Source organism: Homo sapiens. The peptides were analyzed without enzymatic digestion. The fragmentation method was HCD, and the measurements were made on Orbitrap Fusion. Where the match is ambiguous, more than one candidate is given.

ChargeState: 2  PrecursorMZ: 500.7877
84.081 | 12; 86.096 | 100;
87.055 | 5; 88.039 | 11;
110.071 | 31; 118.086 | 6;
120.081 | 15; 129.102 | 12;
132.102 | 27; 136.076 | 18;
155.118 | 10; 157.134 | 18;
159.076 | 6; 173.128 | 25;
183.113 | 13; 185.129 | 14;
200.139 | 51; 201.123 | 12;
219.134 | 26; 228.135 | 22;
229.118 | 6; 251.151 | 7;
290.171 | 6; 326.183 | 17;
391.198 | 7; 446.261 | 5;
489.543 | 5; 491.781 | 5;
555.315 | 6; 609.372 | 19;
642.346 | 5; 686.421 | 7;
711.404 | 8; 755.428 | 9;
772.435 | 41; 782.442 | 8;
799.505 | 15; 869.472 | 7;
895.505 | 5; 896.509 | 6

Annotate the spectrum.
Imm-L/I at 86.096 | Imm-D at 88.039 | y1 at 132.102 | a2 at 157.134 | b2 at 185.129 | y2-H2O at 201.123 | y2 at 219.134 | int AGV at 228.135 | y3 at 290.171 | y5 at 446.261 | parent-H2O^2 at 491.781 | b6 at 555.315 | b8 at 711.404 | b9 at 782.442 | b10 at 869.472

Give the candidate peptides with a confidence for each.
ALLDAAGVASL
Confidence: 0.99
Could also be: none

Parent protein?
60 kDa heat shock protein, mitochondrial (HSPD1, P10809), residues 528 to 538.

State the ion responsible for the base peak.
At m/z 86.096: Imm-L/I, corresponding to the immonium ion of leucine or isoleucine.

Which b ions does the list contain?
b2, b6, b8, b9 and b10.

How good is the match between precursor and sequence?
The deviation from the calculated m/z of 500.7873 is +0.8 ppm.